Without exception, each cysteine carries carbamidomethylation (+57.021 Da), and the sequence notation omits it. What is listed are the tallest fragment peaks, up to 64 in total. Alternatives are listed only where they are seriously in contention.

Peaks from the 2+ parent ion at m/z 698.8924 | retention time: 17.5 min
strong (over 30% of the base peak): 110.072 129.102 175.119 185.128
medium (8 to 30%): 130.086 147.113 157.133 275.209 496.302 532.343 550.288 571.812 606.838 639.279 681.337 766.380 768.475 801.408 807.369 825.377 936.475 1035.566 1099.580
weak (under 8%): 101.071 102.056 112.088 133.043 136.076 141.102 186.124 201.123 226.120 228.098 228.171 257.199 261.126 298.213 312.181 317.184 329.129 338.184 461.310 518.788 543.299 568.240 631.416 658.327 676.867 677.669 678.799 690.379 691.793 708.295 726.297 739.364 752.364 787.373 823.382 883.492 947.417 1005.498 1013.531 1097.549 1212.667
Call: LAISEDHVASVKK [99%]
Chemical formula: C61H105N17O20
Calculated monoisotopic mass: 1395.7722 Da
Cleavages seen: 9 of 12
Protein: Echinoderm microtubule-associated protein-like 4 (EML4, Q9HC35)
Residues: 52-64
Protein's organism: Homo sapiens
Fragment assignments:
102.056 E immonium
110.072 H immonium
129.102 y1-H2O
130.086 y1-NH3
147.113 y1
157.133 a2
185.128 b2
201.123 internal IS
228.171 internal VK
257.199 y2-H2O
275.209 y2
298.213 b3
461.310 y4
532.343 y5
550.288 y10++
606.838 y11++
631.416 y6
690.379 precursor-NH3++
766.380 b7
768.475 y7
883.492 y8
936.475 b9
1005.498 b10-H2O
1099.580 y10
1212.667 y11

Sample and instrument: Sample organism: Homo sapiens. Enzymatic digestion was performed using trypsin. The experiment used HCD for fragmentation.